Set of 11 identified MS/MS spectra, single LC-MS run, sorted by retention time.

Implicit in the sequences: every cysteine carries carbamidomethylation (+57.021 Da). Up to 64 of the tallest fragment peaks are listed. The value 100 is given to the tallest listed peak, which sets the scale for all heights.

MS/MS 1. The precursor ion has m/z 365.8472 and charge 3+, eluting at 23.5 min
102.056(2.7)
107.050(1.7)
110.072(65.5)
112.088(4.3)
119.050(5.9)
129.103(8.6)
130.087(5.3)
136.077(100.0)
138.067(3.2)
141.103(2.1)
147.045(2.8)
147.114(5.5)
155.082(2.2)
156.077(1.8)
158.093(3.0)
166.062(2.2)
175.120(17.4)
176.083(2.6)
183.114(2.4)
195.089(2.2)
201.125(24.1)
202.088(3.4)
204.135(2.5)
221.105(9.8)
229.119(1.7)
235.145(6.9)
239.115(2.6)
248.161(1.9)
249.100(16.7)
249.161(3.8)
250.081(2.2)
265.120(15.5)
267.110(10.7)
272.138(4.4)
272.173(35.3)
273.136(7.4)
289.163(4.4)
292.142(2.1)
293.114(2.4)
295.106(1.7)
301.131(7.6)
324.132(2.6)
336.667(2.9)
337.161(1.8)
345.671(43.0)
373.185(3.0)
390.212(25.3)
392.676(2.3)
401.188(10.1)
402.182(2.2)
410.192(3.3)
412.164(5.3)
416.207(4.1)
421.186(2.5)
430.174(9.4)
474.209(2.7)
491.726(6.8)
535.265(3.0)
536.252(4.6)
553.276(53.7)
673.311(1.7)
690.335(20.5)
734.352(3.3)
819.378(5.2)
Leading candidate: IYEHYTNR
How sure: 99%
Taxon: Candida albicans | Precursor neutral mass: 1094.520 Da
Interpreted peaks: {"175.120": "y1", "289.163": "y2", "390.212": "y3", "553.276": "y4", "690.335": "y5", "345.671": "y5²⁺", "819.378": "y6", "410.192": "y6²⁺", "491.726": "y7²⁺", "158.093": "y1-NH3", "272.138": "y2-NH3", "373.185": "y3-NH3", "535.265": "y4-H2O", "536.252": "y4-NH3", "673.311": "y5-NH3", "336.667": "y5-H2O²⁺", "337.161": "y5-NH3²⁺", "401.188": "y6-H2O²⁺", "249.161": "a2", "239.115": "internal-EH-CO", "249.100": "internal-EH-H2O", "265.120": "internal-YT", "267.110": "internal-EH", "273.136": "internal-HY-CO", "293.114": "internal-YE", "301.131": "internal-HY", "402.182": "internal-HYT", "412.164": "internal-YEH-H2O", "430.174": "internal-YEH", "102.056": "immonium E", "110.072": "immonium H", "112.088": "immonium R-NH3", "136.077": "immonium Y"}

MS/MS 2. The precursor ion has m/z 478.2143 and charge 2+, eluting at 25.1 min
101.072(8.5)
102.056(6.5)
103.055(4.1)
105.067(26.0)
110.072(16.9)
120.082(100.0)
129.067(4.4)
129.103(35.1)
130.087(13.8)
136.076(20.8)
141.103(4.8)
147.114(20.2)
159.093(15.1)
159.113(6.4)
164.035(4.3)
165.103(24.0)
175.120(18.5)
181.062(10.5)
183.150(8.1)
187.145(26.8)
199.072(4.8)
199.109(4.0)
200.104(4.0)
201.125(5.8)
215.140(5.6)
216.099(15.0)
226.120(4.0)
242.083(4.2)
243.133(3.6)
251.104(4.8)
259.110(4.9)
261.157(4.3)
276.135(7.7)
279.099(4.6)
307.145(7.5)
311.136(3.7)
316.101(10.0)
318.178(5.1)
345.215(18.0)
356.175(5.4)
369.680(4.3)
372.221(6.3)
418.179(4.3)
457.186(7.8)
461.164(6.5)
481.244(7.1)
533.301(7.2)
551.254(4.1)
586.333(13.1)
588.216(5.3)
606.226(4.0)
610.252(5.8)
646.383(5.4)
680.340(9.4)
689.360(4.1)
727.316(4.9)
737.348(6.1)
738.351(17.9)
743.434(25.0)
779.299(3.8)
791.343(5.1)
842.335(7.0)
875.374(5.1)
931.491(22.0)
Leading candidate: IDYEQCK
How sure: 90%
Taxon: Candida albicans | Precursor neutral mass: 954.414 Da
Interpreted peaks: {"147.114": "y1", "307.145": "y2", "727.316": "y5", "842.335": "y6", "129.103": "y1-H2O", "130.087": "y1-NH3", "418.179": "y3-NH3", "201.125": "a2", "101.072": "immonium Q", "102.056": "immonium E", "136.076": "immonium Y"}

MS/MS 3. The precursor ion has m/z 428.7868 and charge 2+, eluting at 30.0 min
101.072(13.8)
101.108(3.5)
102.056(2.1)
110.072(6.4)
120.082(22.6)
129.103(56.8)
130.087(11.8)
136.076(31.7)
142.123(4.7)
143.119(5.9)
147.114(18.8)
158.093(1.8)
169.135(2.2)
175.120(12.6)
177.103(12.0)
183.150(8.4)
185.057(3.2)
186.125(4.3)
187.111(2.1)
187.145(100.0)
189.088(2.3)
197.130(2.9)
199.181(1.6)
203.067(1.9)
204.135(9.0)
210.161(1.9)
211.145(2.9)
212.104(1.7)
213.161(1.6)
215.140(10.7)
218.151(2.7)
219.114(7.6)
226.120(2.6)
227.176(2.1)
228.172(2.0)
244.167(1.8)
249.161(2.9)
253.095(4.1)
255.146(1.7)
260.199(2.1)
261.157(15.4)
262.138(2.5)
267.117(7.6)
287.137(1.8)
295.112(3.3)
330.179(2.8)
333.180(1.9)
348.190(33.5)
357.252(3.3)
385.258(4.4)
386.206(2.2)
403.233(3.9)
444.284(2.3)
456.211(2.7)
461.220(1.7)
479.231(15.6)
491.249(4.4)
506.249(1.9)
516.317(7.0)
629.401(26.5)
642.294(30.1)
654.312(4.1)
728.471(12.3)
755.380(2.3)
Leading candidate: KVLIVER
How sure: 90%
Taxon: Candida albicans | Precursor neutral mass: 855.559 Da
Interpreted peaks: {"175.120": "y1", "403.233": "y3", "516.317": "y4", "629.401": "y5", "728.471": "y6", "228.172": "b2", "158.093": "y1-NH3", "287.137": "y2-NH3", "386.206": "y3-NH3", "210.161": "b2-H2O", "211.145": "b2-NH3", "101.108": "a1", "102.056": "immonium E"}
Probably mixed in: TLYMSGGK, charge 2, m/z 428.72; its peaks: y1 147.114, y2 204.135, b2 215.140, y3 261.157, y4 348.190, y5 479.231, y6 642.294, y7 755.380

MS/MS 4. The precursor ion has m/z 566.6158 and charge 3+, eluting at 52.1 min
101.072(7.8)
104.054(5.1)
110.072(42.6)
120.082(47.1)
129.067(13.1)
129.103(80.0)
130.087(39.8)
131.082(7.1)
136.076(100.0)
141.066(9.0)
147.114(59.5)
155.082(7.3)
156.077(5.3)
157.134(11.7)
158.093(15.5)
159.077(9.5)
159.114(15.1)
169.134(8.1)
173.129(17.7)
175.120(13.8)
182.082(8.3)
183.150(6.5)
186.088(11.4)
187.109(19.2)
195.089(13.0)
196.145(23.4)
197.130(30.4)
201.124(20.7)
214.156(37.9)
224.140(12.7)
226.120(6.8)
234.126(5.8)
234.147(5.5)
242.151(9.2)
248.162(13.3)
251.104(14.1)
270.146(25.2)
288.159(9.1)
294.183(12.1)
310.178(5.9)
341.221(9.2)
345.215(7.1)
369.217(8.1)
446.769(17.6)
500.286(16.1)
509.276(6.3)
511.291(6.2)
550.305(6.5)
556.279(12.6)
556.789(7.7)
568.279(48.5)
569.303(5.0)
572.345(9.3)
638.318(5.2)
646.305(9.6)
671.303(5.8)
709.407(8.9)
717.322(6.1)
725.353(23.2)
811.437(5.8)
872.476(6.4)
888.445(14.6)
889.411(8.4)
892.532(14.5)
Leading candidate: KDYSANFYHSAGPLK
How sure: 90%
Taxon: Candida albicans | Precursor neutral mass: 1696.826 Da
Interpreted peaks: {"147.114": "y1", "572.345": "y6", "709.407": "y7", "872.476": "y8", "671.303": "b12²⁺", "129.103": "y1-H2O", "130.087": "y1-NH3", "226.120": "b2-H2O", "110.072": "immonium H", "120.082": "immonium F", "136.076": "immonium Y"}

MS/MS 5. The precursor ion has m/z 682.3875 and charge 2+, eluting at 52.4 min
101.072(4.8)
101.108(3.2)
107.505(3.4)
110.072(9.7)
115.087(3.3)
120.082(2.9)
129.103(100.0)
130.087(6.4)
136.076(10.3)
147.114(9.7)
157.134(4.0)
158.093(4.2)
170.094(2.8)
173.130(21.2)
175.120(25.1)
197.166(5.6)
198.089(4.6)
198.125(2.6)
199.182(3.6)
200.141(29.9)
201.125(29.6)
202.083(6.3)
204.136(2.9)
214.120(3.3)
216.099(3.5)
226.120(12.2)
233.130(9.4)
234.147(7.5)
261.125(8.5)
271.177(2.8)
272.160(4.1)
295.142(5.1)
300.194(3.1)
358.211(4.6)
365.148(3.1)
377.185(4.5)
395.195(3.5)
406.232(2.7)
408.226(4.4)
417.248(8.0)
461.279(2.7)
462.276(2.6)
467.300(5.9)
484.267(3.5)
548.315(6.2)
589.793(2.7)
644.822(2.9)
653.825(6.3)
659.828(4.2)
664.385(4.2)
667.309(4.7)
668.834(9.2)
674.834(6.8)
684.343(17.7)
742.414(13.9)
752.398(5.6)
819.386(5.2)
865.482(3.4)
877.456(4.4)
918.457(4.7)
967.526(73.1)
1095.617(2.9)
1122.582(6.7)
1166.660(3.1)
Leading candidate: KIEQIYQNLSK
How sure: 90%
Taxon: Candida albicans | Precursor neutral mass: 1362.760 Da
Interpreted peaks: {"147.114": "y1", "234.147": "y2", "461.279": "y4", "752.398": "y6", "865.482": "y7", "1122.582": "y9", "129.103": "y1-H2O", "130.087": "y1-NH3", "101.108": "a1", "101.072": "immonium Q", "136.076": "immonium Y"}

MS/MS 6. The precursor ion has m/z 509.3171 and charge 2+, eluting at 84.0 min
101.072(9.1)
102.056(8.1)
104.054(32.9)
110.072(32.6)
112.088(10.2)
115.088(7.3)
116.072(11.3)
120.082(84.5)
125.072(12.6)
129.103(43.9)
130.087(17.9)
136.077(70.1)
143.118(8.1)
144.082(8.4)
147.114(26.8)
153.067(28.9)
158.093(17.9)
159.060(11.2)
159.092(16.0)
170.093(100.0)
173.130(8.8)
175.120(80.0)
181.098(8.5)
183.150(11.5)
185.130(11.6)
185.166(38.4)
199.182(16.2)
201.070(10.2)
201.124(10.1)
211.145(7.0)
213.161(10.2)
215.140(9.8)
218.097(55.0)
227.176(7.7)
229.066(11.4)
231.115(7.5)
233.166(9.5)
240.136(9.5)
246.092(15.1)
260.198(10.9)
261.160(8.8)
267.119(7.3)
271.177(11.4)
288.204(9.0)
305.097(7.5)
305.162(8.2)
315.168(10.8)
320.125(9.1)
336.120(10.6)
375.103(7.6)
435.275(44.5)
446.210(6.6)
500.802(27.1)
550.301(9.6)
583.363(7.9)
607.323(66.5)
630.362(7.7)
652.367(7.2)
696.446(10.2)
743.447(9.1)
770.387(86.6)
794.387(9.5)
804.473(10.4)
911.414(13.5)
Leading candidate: RLEIALFR
How sure: 90%
Taxon: Candida albicans | Precursor neutral mass: 1016.620 Da
Interpreted peaks: {"175.120": "y1", "435.275": "y3", "583.363": "b5", "696.446": "b6", "158.093": "y1-NH3", "305.162": "y2-NH3", "500.802": "parent-NH3²⁺", "102.056": "immonium E", "112.088": "immonium R-NH3", "120.082": "immonium F"}

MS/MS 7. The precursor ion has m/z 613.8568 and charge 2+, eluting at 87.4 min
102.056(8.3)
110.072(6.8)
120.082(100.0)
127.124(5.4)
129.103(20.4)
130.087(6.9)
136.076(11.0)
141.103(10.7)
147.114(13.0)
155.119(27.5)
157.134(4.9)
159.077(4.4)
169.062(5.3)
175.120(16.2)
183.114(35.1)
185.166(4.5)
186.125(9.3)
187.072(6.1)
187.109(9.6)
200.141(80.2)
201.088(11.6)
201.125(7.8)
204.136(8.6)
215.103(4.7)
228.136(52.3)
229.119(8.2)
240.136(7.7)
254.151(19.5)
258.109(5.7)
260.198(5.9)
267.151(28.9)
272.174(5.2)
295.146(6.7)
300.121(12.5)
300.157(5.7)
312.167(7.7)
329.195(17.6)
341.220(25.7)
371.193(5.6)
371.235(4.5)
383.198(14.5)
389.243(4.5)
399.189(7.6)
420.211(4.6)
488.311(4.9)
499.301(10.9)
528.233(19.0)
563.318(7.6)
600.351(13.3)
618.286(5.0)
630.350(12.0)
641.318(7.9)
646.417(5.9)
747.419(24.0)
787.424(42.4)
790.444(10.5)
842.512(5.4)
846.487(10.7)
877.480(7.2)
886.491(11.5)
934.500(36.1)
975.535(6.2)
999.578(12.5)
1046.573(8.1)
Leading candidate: NILVPSDVEIK
How sure: 99%
Taxon: Candida albicans | Precursor neutral mass: 1225.699 Da
Interpreted peaks: {"147.114": "y1", "260.198": "y2", "389.243": "y3", "488.311": "y4", "787.424": "y7", "886.491": "y8", "999.578": "y9", "228.136": "b2", "341.220": "b3", "129.103": "y1-H2O", "130.087": "y1-NH3", "371.235": "y3-H2O", "200.141": "a2", "300.121": "internal-PSD", "399.189": "internal-VPSD", "528.233": "internal-PSDVE", "641.318": "internal-PSDVEI", "102.056": "immonium E"}
Probably mixed in: FFGSGGLSSTIR, charge 2, m/z 614.82; its peaks: y1 175.120, b2 295.146, y5 563.318, y8 790.444, y9 877.480, y10 934.500

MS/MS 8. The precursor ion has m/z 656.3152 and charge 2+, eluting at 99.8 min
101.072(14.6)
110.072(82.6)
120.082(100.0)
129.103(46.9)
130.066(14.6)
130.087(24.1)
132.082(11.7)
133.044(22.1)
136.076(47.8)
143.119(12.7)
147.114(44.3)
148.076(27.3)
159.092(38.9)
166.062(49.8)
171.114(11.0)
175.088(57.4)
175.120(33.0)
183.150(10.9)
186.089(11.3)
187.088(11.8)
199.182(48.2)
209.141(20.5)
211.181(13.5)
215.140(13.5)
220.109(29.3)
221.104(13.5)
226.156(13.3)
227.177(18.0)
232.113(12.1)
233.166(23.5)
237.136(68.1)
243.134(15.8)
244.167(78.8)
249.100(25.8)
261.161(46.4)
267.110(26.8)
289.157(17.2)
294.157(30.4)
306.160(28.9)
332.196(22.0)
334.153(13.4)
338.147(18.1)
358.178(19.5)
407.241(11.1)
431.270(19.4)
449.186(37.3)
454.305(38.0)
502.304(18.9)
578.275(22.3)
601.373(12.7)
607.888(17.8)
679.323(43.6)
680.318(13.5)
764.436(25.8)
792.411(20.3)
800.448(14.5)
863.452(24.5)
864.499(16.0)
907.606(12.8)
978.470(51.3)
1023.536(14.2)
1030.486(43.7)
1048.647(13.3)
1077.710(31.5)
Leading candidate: FWDALTGVCSR
How sure: 99%
Taxon: Candida albicans | Precursor neutral mass: 1310.616 Da
Interpreted peaks: {"175.120": "y1", "578.275": "y5", "679.323": "y6", "792.411": "y7", "863.452": "y8", "978.470": "y9", "334.153": "b2", "449.186": "b3", "306.160": "a2", "120.082": "immonium F", "133.044": "immonium C(cam)", "159.092": "immonium W"}

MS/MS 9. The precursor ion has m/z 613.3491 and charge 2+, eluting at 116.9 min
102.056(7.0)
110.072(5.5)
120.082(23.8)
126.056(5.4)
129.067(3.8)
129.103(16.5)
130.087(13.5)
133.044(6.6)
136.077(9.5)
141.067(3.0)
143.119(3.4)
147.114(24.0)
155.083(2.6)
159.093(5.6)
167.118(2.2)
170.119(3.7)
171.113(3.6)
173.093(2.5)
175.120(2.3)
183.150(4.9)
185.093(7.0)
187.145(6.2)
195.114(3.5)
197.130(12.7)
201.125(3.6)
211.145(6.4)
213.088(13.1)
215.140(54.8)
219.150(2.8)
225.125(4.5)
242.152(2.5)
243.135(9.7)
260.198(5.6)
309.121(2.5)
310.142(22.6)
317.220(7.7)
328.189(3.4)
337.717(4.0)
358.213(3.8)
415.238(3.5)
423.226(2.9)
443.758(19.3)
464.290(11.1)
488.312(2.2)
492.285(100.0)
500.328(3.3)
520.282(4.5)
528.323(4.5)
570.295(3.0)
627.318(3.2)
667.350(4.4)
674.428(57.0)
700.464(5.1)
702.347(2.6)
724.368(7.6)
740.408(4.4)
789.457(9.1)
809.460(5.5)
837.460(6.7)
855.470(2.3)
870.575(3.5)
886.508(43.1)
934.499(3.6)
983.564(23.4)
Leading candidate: ELPPDPLFGLK
How sure: 99%
Taxon: Candida albicans | Precursor neutral mass: 1224.684 Da
Interpreted peaks: {"147.114": "y1", "260.198": "y2", "317.220": "y3", "464.290": "y4", "674.428": "y6", "337.717": "y6²⁺", "789.457": "y7", "886.508": "y8", "443.758": "y8²⁺", "983.564": "y9", "492.285": "y9²⁺", "243.135": "b2", "129.103": "y1-H2O", "130.087": "y1-NH3", "225.125": "b2-H2O", "102.056": "a1", "215.140": "a2", "143.119": "internal-GL-CO", "167.118": "internal-PP-CO", "171.113": "internal-GL", "183.150": "internal-LP-CO", "185.093": "internal-PD-CO", "195.114": "internal-PP", "211.145": "internal-LP", "213.088": "internal-PD", "310.142": "internal-PPD", "358.213": "internal-PLF", "415.238": "internal-PLFG", "423.226": "internal-LPPD", "520.282": "internal-PPDPL", "528.323": "internal-PLFGL", "570.295": "internal-PDPLF", "627.318": "internal-PDPLFG", "667.350": "internal-PPDPLF", "120.082": "immonium F"}

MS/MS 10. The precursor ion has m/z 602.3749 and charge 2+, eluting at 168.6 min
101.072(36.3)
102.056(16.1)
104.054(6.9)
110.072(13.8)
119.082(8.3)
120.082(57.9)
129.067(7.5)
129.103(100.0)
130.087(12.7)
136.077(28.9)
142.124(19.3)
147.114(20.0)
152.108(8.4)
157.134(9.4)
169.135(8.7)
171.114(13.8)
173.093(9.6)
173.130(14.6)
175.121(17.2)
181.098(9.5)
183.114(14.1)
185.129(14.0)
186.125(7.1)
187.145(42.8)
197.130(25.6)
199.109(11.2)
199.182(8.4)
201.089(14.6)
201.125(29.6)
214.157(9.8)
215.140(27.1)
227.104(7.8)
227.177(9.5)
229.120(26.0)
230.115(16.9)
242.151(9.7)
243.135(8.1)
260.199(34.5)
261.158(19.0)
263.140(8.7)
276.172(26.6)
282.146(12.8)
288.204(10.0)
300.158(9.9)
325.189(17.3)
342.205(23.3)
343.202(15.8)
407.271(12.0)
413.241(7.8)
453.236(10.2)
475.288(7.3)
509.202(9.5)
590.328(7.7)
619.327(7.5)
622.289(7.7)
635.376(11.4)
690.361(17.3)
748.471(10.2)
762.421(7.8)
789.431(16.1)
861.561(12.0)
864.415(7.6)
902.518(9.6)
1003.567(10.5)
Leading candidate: LTQLLDIFKL
How sure: 99%
Taxon: Candida albicans | Precursor neutral mass: 1202.735 Da
Interpreted peaks: {"260.199": "y2", "407.271": "y3", "635.376": "y5", "748.471": "y6", "861.561": "y7", "215.140": "b2", "343.202": "b3", "197.130": "b2-H2O", "325.189": "b3-H2O", "187.145": "a2", "342.205": "internal-LLD", "101.072": "immonium Q", "120.082": "immonium F"}

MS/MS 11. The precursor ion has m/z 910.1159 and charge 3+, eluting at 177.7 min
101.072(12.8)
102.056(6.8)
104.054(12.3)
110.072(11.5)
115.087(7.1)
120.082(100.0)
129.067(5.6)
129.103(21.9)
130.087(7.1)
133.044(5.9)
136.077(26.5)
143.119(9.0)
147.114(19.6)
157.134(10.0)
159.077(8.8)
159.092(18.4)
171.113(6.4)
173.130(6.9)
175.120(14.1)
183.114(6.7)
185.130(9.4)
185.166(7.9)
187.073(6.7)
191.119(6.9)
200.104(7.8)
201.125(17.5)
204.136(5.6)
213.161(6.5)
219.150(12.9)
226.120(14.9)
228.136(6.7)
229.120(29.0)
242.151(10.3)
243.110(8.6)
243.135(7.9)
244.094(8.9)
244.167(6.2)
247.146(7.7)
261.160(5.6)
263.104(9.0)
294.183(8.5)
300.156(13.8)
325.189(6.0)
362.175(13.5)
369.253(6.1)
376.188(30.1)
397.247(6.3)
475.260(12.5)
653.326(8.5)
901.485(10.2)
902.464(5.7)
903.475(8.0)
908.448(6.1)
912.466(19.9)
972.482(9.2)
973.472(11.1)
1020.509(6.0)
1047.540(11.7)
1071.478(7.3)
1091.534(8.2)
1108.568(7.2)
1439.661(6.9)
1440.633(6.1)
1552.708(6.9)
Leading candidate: IDFVIAGAAGNFLCDFNHLSSNAFK
How sure: 90%
Taxon: Candida albicans | Precursor neutral mass: 2727.326 Da
Interpreted peaks: {"147.114": "y1", "294.183": "y2", "183.114": "y3²⁺", "653.326": "y6", "903.475": "y8", "1439.661": "y12", "229.120": "b2", "376.188": "b3", "475.260": "b4", "129.103": "y1-H2O", "130.087": "y1-NH3", "201.125": "a2", "200.104": "internal-AGA", "242.151": "internal-IAG", "243.110": "internal-AGN", "362.175": "internal-DFV", "110.072": "immonium H", "120.082": "immonium F", "133.044": "immonium C(cam)"}

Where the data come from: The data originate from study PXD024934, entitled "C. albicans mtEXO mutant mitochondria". Taxon: Candida albicans. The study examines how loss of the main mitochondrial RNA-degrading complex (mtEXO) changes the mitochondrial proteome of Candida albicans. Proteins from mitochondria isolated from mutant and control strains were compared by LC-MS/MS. Recorded for this sample: material: isolated mitochondria; extract: FASP trypsin digest. The sample was digested using trypsin. Fragmentation: HCD; instrument: LTQ Orbitrap Elite.